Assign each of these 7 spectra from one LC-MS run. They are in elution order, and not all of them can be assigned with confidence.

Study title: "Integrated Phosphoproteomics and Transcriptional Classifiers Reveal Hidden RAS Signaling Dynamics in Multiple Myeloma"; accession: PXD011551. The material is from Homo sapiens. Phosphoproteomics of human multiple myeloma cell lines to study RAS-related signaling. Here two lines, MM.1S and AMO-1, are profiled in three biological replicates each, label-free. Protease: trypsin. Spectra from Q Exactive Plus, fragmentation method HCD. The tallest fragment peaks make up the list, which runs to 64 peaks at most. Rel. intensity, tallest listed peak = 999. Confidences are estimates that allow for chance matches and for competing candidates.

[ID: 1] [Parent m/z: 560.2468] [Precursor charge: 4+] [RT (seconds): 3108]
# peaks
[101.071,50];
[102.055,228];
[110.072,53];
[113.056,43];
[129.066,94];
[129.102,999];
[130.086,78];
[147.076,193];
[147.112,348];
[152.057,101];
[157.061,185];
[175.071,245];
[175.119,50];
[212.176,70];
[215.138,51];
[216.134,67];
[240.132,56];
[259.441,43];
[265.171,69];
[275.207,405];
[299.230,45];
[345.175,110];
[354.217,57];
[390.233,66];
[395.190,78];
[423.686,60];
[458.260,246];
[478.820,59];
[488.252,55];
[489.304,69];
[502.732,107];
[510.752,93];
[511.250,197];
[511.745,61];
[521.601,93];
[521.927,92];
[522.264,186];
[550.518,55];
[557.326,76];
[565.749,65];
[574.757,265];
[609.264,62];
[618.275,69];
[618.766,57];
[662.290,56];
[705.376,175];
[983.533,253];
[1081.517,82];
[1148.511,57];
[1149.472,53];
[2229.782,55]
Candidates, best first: {"SKELVSSSSSGSDS(+79.97)DSEVDKK": 0.75, "SKELVSSSSSGS(+79.97)DSDSEVDKK": 0.20}
Same sequence; the site is what is uncertain.
Observed mass: 2236.958 Da
Identified fragments, assuming the first: Imm-E at 102.055, y1-18 at 129.102, y1-17 at 130.086, y1 at 147.112, b2 at 216.134, y2 at 275.207, b3 at 345.175, y3 at 390.233, b4 at 458.260, y4 at 489.304, y9-98^2 at 502.732, b5 at 557.326, y11-98^2 at 574.757, y12-98^2 at 618.275, y6 at 705.376, y11-98 at 1148.511

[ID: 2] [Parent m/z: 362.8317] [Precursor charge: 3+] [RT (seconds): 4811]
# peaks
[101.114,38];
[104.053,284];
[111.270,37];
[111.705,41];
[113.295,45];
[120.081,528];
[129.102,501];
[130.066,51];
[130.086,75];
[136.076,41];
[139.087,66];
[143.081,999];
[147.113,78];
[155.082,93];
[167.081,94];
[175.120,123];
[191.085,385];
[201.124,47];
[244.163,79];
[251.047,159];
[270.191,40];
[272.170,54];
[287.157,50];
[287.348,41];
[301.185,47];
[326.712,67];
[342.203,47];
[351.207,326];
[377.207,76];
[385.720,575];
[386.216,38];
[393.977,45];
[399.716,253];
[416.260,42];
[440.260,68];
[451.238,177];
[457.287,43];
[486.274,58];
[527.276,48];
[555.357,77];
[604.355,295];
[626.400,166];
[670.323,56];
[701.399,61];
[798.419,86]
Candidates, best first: {"SMS(+79.97)PFRGPK": 0.99}
Modified residues: phosphorylation on S3
Monoisotopic mass: 1085.4729 Da
Cleavages seen: 6 of 8
Observed mass: 1085.473 Da
Identified fragments: Imm-M at 104.053, Imm-F at 120.081, y1-18 at 129.102, y1-17 at 130.086, y1 at 147.113, int. GP at 155.082, a2 at 191.085, y2 at 244.163, y3 at 301.185, y6^2 at 351.207, y7-98^2 at 385.720, y4-17 at 440.260, y8-98^2 at 451.238, y4 at 457.287, y5 at 604.355, y6 at 701.399

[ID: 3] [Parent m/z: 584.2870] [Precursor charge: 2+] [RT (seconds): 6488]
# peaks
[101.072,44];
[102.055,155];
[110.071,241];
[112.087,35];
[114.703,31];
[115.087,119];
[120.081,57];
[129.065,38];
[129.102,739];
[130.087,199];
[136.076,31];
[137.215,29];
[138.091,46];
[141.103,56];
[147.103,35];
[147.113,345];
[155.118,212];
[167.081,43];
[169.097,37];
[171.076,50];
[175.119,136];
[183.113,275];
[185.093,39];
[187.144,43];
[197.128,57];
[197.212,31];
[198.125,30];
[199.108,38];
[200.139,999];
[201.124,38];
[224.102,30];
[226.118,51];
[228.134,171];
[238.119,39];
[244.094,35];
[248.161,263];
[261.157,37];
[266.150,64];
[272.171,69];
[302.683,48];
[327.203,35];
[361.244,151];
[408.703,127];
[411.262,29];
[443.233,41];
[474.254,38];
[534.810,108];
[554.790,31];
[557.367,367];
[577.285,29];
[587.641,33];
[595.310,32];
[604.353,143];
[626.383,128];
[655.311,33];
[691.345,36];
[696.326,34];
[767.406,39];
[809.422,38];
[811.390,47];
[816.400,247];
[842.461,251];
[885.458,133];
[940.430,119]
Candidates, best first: {"NLSES(+79.97)PVITK": 0.85, "NLS(+79.97)ESPVITK": 0.15}
Same sequence; the site is what is uncertain.
Modified residues: phosphorylation on S5
Monoisotopic mass: 1166.5584 Da
Cleavages seen: 5 of 9
Observed mass: 1166.559 Da
Identified fragments, assuming the first: Imm-E at 102.055, y1-18 at 129.102, y1-17 at 130.087, y1 at 147.113, int. LS-18 at 183.113, int. PV at 197.128, a2 at 200.139, int. LS at 201.124, b2 at 228.134, y2 at 248.161, y3 at 361.244, int. PVIT at 411.262, y5 at 557.367, y6-98 at 626.383, y8-98 at 842.461, y8 at 940.430

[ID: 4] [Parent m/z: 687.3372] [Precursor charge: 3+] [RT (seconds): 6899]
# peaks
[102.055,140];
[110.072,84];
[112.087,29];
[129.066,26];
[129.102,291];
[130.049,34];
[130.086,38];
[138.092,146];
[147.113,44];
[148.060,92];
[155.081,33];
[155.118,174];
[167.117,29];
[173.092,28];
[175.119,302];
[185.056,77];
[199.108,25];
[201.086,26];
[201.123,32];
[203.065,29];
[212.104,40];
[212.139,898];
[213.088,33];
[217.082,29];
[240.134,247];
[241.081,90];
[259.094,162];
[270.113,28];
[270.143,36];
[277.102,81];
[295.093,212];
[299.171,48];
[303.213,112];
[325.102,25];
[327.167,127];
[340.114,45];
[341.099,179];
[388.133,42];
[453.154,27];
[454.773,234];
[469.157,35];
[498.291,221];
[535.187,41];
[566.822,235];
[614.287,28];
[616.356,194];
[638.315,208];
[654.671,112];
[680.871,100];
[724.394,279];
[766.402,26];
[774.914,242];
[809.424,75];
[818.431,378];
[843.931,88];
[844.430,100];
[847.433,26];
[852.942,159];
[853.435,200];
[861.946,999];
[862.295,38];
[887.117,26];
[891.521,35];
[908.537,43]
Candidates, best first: {"GS(+79.97)ISSTSEVHSPPNVGLRR": 0.80, "GSIS(+79.97)STSEVHSPPNVGLRR": 0.15}
Same sequence; the site is what is uncertain.
Observed mass: 2058.990 Da
Identified fragments, assuming the first: Imm-E at 102.055, Imm-H at 110.072, Imm-R-17 at 112.087, y1 at 175.119, int. IS at 201.123, int. PN at 212.104, int. SE at 217.082, b3-98 at 240.134, b4-98 at 327.167, y8^2 at 454.773, y9^2 at 498.291, y10^2 at 566.822, y11^2 at 616.356, p-98^3 at 654.671, y12^2 at 680.871, y13^2 at 724.394, y14-17^2 at 766.402, y14^2 at 774.914, y15-18^2 at 809.424, y15^2 at 818.431, y16-18^2 at 852.942, y16-17^2 at 853.435, y16^2 at 861.946, y8-17 at 891.521, y8 at 908.537

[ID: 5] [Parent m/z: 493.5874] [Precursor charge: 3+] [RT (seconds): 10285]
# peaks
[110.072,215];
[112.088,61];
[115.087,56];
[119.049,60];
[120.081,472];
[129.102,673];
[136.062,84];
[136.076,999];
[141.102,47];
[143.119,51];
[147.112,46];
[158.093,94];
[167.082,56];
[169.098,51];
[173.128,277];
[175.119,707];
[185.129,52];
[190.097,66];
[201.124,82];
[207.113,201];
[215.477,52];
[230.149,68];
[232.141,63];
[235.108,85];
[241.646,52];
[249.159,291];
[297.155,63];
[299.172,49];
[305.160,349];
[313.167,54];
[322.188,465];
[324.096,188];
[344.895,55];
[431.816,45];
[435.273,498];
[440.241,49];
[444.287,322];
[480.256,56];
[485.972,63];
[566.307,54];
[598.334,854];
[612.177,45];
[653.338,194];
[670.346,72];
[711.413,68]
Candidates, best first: {"TKS(+79.97)INGSLYIFR": 0.55, "TKSINGS(+79.97)LYIFR": 0.35}
Same sequence; the site is what is uncertain.
Observed mass: 1477.740 Da
Identified fragments, assuming the first: Imm-R-17 at 112.088, Imm-F at 120.081, Imm-Y at 136.076, y1-17 at 158.093, int. SL-28 at 173.128, y1 at 175.119, int. SL at 201.124, b2 at 230.149, b3-98 at 299.172, y2-17 at 305.160, y2 at 322.188, y3 at 435.273, y4 at 598.334, b7-98 at 670.346, y5 at 711.413

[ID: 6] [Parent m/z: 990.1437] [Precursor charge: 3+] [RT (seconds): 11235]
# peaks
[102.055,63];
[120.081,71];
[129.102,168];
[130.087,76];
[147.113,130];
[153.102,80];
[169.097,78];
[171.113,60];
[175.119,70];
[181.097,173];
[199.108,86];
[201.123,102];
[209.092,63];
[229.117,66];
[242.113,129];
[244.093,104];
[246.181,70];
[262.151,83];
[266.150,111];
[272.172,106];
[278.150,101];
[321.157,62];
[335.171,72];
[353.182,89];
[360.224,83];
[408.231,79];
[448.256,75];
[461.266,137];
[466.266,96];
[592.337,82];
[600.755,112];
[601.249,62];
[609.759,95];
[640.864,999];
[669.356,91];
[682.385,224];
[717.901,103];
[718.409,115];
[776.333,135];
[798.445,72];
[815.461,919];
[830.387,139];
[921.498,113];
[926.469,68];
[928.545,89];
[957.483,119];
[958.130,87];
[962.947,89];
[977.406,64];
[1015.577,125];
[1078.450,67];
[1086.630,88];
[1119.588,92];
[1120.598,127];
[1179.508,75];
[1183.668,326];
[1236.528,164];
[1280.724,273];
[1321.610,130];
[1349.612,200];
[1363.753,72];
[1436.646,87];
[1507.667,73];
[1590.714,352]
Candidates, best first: {"DQGFRGDGGSTTGLSAT(+79.97)PPASLPGSLTNVK": 0.98}
Modified residues: phosphorylation on T17
Monoisotopic mass: 2967.3975 Da
Cleavages seen: 18 of 29
Observed mass: 2967.409 Da
Identified fragments: Imm-F at 120.081, y1-18 at 129.102, y1-17 at 130.087, y1 at 147.113, int. PA at 169.097, int. GL at 171.113, int. LS at 201.123, int. PGS at 242.113, b2 at 244.093, y2 at 246.181, int. PPA at 266.150, int. PPAS at 353.182, y3 at 360.224, y8^2 at 408.231, int. PPASL at 466.266, y12^2 at 592.337, b13-18^2 at 609.759, y13^2 at 640.864, y14-98^2 at 682.385, y15-98^2 at 717.901, y7 at 718.409, b7 at 776.333, y8 at 815.461, y9 at 928.545, p-98^3 at 957.483, b10 at 977.406, y10 at 1015.577, b11 at 1078.450, b12 at 1179.508, y12 at 1183.668, b13 at 1236.528, y13 at 1280.724, a14 at 1321.610, b14 at 1349.612, y14-98 at 1363.753, b15 at 1436.646, b16 at 1507.667, b17-98 at 1590.714

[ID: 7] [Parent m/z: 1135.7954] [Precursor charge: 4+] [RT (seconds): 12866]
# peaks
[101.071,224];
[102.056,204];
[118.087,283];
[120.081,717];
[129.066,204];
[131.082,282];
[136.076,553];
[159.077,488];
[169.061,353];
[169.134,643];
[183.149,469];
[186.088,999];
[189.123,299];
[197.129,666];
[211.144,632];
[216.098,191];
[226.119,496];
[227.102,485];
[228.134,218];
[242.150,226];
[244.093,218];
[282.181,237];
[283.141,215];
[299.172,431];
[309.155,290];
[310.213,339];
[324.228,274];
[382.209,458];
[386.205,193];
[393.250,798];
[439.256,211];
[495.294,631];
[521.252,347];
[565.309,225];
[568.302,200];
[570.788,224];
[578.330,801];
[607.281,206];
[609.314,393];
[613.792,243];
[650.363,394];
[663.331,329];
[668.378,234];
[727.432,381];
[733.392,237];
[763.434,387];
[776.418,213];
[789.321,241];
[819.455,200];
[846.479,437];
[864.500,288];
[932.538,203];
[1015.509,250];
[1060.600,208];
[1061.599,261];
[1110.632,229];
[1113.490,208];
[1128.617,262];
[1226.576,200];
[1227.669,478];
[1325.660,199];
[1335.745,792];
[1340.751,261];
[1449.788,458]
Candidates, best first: {"GQPVLT(+79.97)PPDQLVIANIDQSDFEGFS(+79.97)YVNPQFVHPILQSAV": 0.40, "GQPVLT(+79.97)PPDQLVIANIDQS(+79.97)DFEGFSYVNPQFVHPILQSAV": 0.35, "GQPVLT(+79.97)PPDQLVIANIDQSDFEGFSY(+79.97)VNPQFVHPILQSAV": 0.10}
Same sequence; the site is what is uncertain.
Observed mass: 4539.152 Da
Identified fragments, assuming the first: Imm-Q at 101.071, Imm-E at 102.056, y1 at 118.087, Imm-F at 120.081, int. SA-28 at 131.082, Imm-Y at 136.076, int. SA at 159.077, b2-17 at 169.061, int. PV-28 at 169.134, int. PI-28 at 183.149, b2 at 186.088, y2 at 189.123, int. PV at 197.129, int. PI at 211.144, int. QS at 216.098, int. QP at 226.119, int. NI at 228.134, int. QL at 242.150, int. DQ at 244.093, b3 at 283.141, int. IAN at 299.172, int. PVL at 310.213, int. PIL at 324.228, b4 at 382.209, y4-18 at 386.205, b5 at 495.294, b6-98 at 578.330, int. PQFVH at 609.314, y12^2 at 668.378, y7 at 727.432, y8-18 at 846.479, y8 at 864.500, b10-98 at 1015.509, y10 at 1110.632, b10 at 1113.490, b11-98 at 1128.617, b11 at 1226.576, b12-98 at 1227.669, b12 at 1325.660, y12 at 1335.745, b13-98 at 1340.751, y13 at 1449.788